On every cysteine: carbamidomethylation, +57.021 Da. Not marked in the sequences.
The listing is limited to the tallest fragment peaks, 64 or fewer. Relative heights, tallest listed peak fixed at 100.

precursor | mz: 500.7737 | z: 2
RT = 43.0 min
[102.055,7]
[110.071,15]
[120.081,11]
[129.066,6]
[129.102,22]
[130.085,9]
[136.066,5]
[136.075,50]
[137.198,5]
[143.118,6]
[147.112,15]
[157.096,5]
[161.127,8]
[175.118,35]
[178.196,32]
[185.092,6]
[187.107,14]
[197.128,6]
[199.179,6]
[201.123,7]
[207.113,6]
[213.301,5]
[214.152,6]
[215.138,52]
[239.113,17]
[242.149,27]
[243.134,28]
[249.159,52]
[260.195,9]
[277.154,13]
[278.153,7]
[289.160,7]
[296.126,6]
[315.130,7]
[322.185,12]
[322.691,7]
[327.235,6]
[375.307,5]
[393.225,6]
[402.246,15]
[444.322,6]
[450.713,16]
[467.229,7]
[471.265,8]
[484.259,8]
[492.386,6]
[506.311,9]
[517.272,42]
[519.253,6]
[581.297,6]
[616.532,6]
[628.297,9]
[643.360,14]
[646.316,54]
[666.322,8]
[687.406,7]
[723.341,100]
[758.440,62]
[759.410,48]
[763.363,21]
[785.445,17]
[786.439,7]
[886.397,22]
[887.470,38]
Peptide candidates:
  QIELDLNR	55%
  QILEDLNR	40%
The peaks leave doubt about the order of one residue pair.
Measured neutral mass: 999.533 Da
Ions assigned (best match):
- 102.055: Imm-E
- 175.118: y1
- 214.152: a2
- 242.149: b2
- 289.160: y2
- 402.246: y3
- 517.272: y4
- 581.297: b5-H2O

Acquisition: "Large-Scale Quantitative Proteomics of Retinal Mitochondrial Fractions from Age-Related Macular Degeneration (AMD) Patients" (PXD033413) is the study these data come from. Sample from Homo sapiens. Conditions of this sample: material: retinal pigment epithelium, organelle-enriched fraction; clinical group: early AMD (Minnesota Grading System stage 2). Digestion was done with trypsin. MS used: Orbitrap Fusion Lumos.